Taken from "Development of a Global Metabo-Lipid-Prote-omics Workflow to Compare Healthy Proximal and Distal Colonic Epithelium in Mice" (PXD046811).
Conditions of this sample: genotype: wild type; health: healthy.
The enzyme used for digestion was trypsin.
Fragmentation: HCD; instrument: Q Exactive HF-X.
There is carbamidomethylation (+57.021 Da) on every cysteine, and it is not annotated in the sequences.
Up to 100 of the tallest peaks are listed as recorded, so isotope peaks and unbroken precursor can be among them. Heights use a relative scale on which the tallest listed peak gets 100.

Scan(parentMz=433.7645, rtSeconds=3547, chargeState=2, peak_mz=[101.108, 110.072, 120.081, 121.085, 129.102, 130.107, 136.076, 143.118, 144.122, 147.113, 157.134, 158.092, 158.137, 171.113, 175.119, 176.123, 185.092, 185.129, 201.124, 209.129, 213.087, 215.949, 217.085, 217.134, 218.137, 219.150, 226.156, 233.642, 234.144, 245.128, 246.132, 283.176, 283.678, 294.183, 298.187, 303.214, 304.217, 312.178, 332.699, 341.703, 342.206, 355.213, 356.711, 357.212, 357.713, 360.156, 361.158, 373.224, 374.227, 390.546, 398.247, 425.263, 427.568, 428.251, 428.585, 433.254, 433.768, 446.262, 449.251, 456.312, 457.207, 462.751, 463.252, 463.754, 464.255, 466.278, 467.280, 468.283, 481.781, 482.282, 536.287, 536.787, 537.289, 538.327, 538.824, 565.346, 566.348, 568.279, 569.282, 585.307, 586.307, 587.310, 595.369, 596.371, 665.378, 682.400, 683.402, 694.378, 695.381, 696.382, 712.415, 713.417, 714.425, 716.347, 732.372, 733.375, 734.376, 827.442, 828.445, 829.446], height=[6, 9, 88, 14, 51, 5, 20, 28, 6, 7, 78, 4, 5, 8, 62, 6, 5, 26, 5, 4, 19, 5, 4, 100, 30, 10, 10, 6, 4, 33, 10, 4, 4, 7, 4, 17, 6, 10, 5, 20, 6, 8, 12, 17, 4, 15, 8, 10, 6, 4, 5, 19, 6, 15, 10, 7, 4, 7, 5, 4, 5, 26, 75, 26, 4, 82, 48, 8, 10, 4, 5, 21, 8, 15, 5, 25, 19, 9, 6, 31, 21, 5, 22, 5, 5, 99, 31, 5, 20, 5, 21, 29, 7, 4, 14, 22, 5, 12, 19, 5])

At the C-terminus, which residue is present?
Arginine (R).

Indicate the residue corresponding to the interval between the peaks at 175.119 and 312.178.
Between the peaks lies a gap of 137.059, matching histidine (H), for which the residue mass is 137.059.

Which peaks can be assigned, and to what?
immonium H at 110.072; a2 at 157.134; y1-NH3 at 158.092; a2 13C at 158.137; y1 at 175.119; y1 13C at 176.123; b2 at 185.129; y5++ at 298.187; y2 at 312.178; y6-H2O++ at 332.699; y6++ at 341.703; y6++ 13C at 342.206; y7++ at 398.247; y3 at 425.263; y5 at 595.369; y5 13C at 596.371; y6-NH3 at 665.378; y6 at 682.400; y6 13C at 683.402

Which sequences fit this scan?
{"ALSGLLHR": "99%"}